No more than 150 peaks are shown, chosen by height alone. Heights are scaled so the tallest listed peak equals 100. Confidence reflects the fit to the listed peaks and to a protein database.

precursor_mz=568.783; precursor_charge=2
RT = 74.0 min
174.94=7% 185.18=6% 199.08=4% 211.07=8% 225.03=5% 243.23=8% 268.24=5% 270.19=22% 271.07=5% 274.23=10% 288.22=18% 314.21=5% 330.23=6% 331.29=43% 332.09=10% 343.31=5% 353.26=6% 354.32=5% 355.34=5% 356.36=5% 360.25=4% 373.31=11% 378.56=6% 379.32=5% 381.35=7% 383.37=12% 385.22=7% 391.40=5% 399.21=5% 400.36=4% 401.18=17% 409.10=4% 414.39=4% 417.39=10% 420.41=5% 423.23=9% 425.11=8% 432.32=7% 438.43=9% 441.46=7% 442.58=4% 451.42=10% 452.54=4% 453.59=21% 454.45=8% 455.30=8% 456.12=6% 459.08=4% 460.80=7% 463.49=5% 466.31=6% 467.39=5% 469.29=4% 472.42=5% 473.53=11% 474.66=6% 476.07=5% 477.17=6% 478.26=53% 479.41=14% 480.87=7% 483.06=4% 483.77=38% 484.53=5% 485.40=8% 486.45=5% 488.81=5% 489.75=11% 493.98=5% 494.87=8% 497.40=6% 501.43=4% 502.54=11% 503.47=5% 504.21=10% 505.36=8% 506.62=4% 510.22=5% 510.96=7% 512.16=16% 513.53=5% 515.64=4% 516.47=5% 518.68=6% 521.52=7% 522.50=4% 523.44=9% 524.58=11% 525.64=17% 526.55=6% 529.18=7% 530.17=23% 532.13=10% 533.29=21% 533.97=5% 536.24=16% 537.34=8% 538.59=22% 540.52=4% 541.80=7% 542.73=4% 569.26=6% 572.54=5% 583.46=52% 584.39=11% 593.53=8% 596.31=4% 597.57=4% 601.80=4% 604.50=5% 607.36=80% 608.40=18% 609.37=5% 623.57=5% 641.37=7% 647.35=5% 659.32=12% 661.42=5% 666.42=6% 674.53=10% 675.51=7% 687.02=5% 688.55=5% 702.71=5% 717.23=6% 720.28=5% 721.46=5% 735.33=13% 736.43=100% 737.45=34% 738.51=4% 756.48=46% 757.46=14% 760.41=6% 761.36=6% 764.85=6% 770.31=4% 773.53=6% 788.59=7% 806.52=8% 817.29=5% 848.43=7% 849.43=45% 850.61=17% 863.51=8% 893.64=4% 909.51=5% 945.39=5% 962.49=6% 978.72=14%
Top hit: ASELEEFGVR (confident, 99%)
Modified residues: none; Monoisotopic mass: 1135.5510 Da; Intensity explained: 39%; Backbone bonds with an ion: 9 of 9; Measured neutral mass: 1135.551 Da; Stretches of unproven order: none
Labelled peaks: 274.23 [y2] | 331.29 [y3] | 478.26 [y4] | 607.36 [y5] | 736.43 [y6] | 849.43 [y7] | 978.72 [y8] | 489.75 [y8 2+] | 533.29 [y9 2+] | 288.22 [b3] | 401.18 [b4] | 530.17 [b5] | 659.32 [b6] | 806.52 [b7] | 863.51 [b8] | 962.49 [b9] | 270.19 [b3-H2O] | 383.37 [b4-H2O] | 512.16 [b5-H2O] | 373.31 [a4] | 479.41 [y4 M+1] | 608.40 [y5 M+1] | 737.45 [y6 M+1] | 850.61 [y7 M+1]

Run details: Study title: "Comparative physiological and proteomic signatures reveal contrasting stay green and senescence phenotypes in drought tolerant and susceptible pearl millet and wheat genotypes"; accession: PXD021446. Species listed for the study: Triticum aestivum and [Pennisetum] glaucum subsp. monodii. Sample conditions: extract: total protein, SDS-PAGE pre-fractionated, in-gel tryptic digest. enzyme=trypsin. Note that the data were acquired on LTQ Orbitrap Elite with CID fragmentation. Low-resolution MS/MS; allow 0.5 m/z on fragment masses.